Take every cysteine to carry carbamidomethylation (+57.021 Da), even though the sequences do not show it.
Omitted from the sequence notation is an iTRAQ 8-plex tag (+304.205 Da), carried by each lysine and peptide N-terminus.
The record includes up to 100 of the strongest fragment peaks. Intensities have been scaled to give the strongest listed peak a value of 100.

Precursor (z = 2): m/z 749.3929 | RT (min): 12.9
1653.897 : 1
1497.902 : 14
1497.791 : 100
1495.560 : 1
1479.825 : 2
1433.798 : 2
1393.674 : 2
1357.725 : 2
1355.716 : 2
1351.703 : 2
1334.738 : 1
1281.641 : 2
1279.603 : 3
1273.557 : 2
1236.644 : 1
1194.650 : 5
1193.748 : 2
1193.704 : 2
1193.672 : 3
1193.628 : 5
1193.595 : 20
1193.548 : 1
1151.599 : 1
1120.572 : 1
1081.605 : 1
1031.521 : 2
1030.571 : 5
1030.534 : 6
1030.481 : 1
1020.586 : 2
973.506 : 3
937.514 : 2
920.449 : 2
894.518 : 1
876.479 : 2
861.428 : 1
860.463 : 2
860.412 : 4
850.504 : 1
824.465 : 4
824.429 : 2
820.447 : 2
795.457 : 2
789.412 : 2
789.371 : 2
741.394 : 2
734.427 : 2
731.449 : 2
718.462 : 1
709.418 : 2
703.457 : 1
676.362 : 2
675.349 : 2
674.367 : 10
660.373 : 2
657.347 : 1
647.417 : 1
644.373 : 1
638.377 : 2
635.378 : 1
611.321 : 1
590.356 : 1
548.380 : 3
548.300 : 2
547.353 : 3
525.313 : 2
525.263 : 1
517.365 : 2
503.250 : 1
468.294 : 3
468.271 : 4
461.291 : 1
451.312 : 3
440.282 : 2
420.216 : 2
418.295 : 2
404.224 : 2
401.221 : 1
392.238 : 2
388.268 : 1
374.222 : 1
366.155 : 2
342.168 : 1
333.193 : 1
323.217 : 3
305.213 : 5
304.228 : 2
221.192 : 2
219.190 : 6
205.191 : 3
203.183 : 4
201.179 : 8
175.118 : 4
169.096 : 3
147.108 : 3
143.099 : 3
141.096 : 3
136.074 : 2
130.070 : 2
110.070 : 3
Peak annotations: 175.118 -> y1 | 333.193 -> y3 | 404.224 -> y4 | 674.367 -> y7 | 789.371 -> y8 | 860.412 -> y9 | 973.506 -> y10 | 1030.534 -> y11 | 468.271 -> b1 | 638.377 -> b3 | 709.418 -> b4 | 1236.644 -> b10 | 440.282 -> a1 | 1497.791 -> precursor | 136.074 -> immonium Y | 305.213 -> tag ion
First choice: YGLADAQAAASR
How sure: good, 90%
Elemental formula: C57[13C]7H104N19[15N]O21; Calculated mass: 1496.7890 Da; Protein's organism: Arachis hypogaea; Precursor neutral mass: 1496.771 Da

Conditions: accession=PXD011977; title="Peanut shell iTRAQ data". The sample is from Arachis hypogaea. Digest: trypsin. Measurements were performed with TripleTOF 5600 as the instrument.